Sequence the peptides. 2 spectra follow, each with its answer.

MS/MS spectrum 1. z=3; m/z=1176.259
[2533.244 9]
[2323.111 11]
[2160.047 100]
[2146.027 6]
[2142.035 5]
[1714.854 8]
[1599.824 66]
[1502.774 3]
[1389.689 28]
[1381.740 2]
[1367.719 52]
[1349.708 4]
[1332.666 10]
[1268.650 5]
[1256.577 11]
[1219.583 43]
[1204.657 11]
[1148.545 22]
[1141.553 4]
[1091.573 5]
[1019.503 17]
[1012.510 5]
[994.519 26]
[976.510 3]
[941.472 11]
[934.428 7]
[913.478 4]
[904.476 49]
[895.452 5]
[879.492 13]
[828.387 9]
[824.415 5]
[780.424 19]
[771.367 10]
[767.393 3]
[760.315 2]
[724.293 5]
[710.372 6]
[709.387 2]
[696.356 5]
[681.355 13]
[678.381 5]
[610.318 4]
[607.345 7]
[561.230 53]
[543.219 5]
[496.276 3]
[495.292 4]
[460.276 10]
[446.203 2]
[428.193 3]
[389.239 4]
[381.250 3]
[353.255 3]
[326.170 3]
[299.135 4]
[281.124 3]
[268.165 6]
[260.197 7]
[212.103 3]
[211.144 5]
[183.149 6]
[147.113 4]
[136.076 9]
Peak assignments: y(1) 147.113, y(2) 260.197, y(3) 389.239, y(4) 460.276, y(5) 607.345, y(6) 678.381, y(8) 904.476, y(9) 1019.503, y(10) 1148.545, y(11) 1219.583, y(12) 1332.666, y(13) 1389.689, y(14) 1502.774, y(15) 1599.824, y(16) 1714.854, y(21) 2160.047, y(22) 2323.111, y(24) 2533.244, b(6) 495.292, b(8) 681.355, b(9) 780.424, b(10) 879.492, b(11) 994.519, b(12) 1091.573, b(13) 1204.657, b(14) 1367.719, y(21)-H2O 2142.035, b(11)-H2O 976.510, b(14)-H2O 1349.708, int(PL-CO) 183.149, int(PL) 211.144, int(GGP) 212.103, int(GPL) 268.165, int(PGGS) 299.135, int(DPL) 326.170, int(PLGL) 381.250, int(PGGSF) 446.203, int(PLGEV) 496.276, int(PGGSFD) 561.230, imm. Y 136.076
Best hit: VAGGPLGEVVDPLYPGGSFDPLGLAEDPEAFAELK (0.99)
Molecular formula: C162H244N36O52
Theoretical neutral mass: 3525.7555 Da
Intensity explained: 84%
Measured neutral mass: 3525.755 Da

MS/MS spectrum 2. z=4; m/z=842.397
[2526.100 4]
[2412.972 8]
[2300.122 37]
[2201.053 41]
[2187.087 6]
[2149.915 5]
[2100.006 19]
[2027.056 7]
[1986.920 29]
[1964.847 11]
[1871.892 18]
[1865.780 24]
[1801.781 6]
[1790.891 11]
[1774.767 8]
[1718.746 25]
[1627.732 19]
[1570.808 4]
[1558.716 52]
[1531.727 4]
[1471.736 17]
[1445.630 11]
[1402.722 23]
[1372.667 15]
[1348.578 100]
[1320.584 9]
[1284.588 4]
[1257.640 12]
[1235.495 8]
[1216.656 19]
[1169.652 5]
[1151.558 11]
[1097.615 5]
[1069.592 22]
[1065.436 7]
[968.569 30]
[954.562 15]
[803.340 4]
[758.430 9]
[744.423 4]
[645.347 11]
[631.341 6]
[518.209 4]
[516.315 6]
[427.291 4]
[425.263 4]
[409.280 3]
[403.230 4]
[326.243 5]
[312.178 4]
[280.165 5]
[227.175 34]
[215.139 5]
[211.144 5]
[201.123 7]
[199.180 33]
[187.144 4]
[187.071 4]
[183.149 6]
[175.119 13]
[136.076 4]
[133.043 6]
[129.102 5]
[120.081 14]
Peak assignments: y(1) 175.119, y(3) 403.230, y(4) 516.315, y(5) 631.341, y(6) 744.423, y(8) 954.562, y(9) 1069.592, y(10) 1216.656, y(12) 1402.722, b(11) 1235.495, b(12) 1348.578, b(13) 1445.630, b(14) 1558.716, b(15) 1718.746, b(16) 1865.780, b(17) 1964.847, b(22) 2526.100, y(21)-NH3 2300.122, b(12)-CH4SO 1284.588, b(16)-CH4SO 1801.781, a(12) 1320.584, int(IP-CO) 183.149, int(GE) 187.071, int(II-CO) 199.180, int(IP) 211.144, int(II) 227.175, int(PLC(cam)M(ox)) 518.209, imm. F 120.081, imm. C(cam) 133.043
Best hit: KM(ox)DNC(cam)KPC(cam)GGAIPLC(cam)M(ox)VGEFDLPLDIIDR (0.99)
Molecular formula: C142H232N38O46S5
Theoretical neutral mass: 3365.5586 Da
Intensity explained: 59%
Measured neutral mass: 3365.559 Da

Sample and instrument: Organism: Nicotiana benthamiana. Recorded for this sample: material: leaf nuclear fractions and isolated Cajal bodies; extract: fluorescence-activated sorted nuclei and particles, crosslink reversed; method: label-free, Orbitrap Exploris 480, top20 HCD; pooled peak list. Protein cleavage by trypsin. The peak lists were processed by MaxQuant, which moves fragments of known charge to their 1+ m/z.